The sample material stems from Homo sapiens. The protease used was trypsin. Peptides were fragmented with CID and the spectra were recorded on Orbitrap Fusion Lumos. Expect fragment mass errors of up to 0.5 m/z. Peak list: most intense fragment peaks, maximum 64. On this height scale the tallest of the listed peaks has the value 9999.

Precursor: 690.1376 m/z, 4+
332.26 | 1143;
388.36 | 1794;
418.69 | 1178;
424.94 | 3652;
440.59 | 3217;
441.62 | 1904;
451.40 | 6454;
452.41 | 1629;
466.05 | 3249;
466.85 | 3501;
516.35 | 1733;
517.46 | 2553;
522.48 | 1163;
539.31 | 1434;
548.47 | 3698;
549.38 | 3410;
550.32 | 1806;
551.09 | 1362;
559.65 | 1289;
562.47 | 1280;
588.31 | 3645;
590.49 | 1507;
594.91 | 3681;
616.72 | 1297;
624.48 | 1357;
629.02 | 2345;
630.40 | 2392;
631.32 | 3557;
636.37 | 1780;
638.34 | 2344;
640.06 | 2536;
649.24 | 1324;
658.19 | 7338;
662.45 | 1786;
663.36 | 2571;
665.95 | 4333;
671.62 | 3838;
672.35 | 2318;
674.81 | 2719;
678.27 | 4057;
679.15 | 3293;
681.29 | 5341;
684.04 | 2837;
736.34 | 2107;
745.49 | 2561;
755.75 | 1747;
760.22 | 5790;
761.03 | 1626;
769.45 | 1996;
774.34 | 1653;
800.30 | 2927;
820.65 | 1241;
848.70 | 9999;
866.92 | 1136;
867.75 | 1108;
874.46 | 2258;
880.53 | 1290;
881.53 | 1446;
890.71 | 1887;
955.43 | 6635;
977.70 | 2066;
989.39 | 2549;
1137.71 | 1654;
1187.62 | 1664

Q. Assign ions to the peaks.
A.
* 539.31 = y4
* 638.34 = y5
* 848.70 = y7
* 424.94 = y7++
* 977.70 = y8
* 820.65 = y11++
* 629.02 = y13+++
* 517.46 = b2
* 630.40 = b3
* 745.49 = b4
* 874.46 = b5
* 674.81 = b9++
* 955.43 = b11++
* 665.95 = b9-H2O++ or y14-H2O+++

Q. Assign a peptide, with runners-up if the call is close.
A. [TMTpro]-LVLDEDEETK[TMTpro]EPLVQVHR
Assignment confidence: near certain

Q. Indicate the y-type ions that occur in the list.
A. y4, y5, y7, y8, y11 and y13.

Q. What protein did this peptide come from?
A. Transcriptional regulator ATRX (ATRX, P46100), residues 1537 to 1554.

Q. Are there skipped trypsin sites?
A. 1, on the C-terminal side of K10.

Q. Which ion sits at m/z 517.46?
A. The signal at m/z 517.46 corresponds to b2, namely the first 2 residues (LV), charge 1+.